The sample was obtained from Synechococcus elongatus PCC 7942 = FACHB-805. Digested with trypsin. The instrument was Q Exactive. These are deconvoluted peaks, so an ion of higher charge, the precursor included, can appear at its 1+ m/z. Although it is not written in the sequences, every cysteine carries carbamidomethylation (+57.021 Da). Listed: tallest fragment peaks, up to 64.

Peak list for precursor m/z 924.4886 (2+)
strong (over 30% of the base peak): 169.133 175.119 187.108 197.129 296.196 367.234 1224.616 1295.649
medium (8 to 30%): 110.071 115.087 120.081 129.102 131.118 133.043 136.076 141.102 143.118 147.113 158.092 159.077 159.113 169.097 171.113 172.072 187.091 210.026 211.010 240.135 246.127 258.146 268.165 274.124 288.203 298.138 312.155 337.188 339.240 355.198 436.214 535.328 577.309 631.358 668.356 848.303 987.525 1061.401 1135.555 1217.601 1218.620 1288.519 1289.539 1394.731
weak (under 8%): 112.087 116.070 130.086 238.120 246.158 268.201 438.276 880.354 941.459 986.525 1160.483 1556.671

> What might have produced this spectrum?
SVAPVVAPSVGTN(+0.98)YVASTK
Match confidence: fairly high
Not ruled out: none found

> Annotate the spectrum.
147.113,y1
668.356,y6
941.459,y9
1224.616,y12
1295.649,y13
187.108,b2
258.146,b3
355.198,b4
129.102,y1-H2O
130.086,y1-NH3
169.097,b2-H2O
240.135,b3-H2O
337.188,b4-H2O
535.328,b6-H2O
159.113,a2
268.165,VAP internal
296.196,PVV internal
367.234,VAPV internal
136.076,imm. Y

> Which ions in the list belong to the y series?
y1, y6, y9, y12 and y13.